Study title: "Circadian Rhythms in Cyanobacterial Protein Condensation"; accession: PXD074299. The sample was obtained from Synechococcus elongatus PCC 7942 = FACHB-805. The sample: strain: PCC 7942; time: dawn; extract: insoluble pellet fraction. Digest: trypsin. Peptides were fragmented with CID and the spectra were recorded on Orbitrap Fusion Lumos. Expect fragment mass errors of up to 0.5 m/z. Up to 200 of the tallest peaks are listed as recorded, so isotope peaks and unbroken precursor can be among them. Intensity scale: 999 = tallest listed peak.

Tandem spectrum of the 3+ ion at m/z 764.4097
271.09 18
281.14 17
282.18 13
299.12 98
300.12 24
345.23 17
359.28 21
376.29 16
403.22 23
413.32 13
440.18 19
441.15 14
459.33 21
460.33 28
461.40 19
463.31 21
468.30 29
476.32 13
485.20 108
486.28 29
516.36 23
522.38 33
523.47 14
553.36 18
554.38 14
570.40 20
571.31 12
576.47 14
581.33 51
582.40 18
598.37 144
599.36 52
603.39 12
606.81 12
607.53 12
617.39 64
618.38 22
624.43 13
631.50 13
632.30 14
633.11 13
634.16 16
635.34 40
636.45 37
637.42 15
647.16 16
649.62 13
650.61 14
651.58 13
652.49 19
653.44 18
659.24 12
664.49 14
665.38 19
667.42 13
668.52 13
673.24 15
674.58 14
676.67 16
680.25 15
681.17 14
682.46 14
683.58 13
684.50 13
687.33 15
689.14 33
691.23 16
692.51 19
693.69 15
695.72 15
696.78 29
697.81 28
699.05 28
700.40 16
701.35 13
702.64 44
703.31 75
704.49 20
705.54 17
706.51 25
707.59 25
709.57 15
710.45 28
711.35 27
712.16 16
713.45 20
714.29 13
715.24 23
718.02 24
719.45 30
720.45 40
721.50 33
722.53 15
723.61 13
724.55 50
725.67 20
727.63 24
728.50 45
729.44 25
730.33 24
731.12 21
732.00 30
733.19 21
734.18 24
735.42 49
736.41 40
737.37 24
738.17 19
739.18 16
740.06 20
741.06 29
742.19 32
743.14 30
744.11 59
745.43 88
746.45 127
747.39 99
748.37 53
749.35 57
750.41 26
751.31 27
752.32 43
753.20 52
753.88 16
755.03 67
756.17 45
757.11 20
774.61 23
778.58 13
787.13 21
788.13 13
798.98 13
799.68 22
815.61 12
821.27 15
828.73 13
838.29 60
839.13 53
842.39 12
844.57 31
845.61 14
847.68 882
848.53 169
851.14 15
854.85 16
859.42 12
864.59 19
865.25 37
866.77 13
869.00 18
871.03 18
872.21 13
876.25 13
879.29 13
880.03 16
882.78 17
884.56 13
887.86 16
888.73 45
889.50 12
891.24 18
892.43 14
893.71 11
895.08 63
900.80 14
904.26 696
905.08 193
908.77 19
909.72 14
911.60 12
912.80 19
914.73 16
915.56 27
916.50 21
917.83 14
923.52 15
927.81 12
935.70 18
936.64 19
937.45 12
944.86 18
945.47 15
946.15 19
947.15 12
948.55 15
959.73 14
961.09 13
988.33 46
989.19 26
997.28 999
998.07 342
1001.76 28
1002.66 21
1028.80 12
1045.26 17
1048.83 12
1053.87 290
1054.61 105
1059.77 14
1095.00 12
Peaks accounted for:
b3	299.12
y3	403.22
b4	485.20
b4 iso1	486.28
y4	516.36
b5-NH3	581.33
b5-NH3 iso1	582.40
b5	598.37
y5	617.39
y5 iso1	618.38
b7-NH3	735.42
y6	745.43
b7	752.32
y7	844.57
y7 iso1	845.61
y16^2+	847.68
y17^2+	904.26
y8	915.56
y18^2+	997.28
y19^2+	1053.87
Best hit: NALWLPGTDHASIAVQTILDR
Certainty: secure
Other contenders: none
Formula: C102H163N29O31
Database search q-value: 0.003
Source protein: Valine--tRNA ligase (valS, Q5N3J4)
Location: 79-99
Protein's organism: Synechococcus sp.
Observed mass: 2290.207 Da
Stretches of unproven order: N1-A2, P6-G7, T8-I13, L19-R21